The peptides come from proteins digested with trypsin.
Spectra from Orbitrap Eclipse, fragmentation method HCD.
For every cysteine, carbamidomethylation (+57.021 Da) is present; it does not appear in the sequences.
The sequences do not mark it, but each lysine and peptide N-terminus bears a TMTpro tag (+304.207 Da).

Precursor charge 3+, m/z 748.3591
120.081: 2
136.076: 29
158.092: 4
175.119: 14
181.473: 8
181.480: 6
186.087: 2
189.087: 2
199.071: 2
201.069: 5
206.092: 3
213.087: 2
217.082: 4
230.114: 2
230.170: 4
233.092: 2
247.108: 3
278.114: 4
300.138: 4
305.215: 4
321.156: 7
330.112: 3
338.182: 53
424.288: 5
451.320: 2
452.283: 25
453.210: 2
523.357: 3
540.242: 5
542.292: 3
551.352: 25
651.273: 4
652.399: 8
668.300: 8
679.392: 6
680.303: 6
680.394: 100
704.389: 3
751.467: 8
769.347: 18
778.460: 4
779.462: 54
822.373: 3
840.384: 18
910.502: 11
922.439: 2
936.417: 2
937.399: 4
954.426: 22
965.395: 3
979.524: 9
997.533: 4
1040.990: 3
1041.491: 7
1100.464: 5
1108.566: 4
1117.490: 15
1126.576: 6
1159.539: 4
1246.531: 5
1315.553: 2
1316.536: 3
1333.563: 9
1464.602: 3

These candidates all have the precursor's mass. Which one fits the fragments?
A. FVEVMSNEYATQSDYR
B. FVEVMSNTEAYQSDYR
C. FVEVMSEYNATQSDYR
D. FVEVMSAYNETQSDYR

FVEVMSEYNATQSDYR, option C.

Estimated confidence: near certain
Fragment annotation: {"120.08": "imm(F)", "136.08": "imm(Y)", "158.09": "y1-NH3", "175.12": "y1", "186.09": "int(NA)", "189.09": "int(SE-CO)", "199.07": "int(SE-H2O)", "217.08": "int(SE)", "230.11": "int(TQ)", "278.11": "int(YN)", "305.22": "whole tag", "321.16": "y2-NH3", "338.18": "y2", "424.29": "a1", "452.28": "b1", "453.21": "y3", "523.36": "a2", "540.24": "y4", "551.35": "b2", "651.27": "y5-NH3", "652.40": "a3", "668.30": "y5", "680.39": "b3", "751.47": "a4", "769.35": "y6", "779.46": "b4", "822.37": "y7-H2O", "840.38": "y7", "910.50": "b5", "936.42": "y8-H2O", "937.40": "y8-NH3", "954.43": "y8", "979.52": "b6-H2O", "997.53": "b6", "1100.46": "y9-NH3", "1108.57": "b7-H2O", "1117.49": "y9", "1126.58": "b7", "1246.53": "y10", "1315.55": "y11-H2O", "1316.54": "y11-NH3", "1333.56": "y11", "1464.60": "y12"}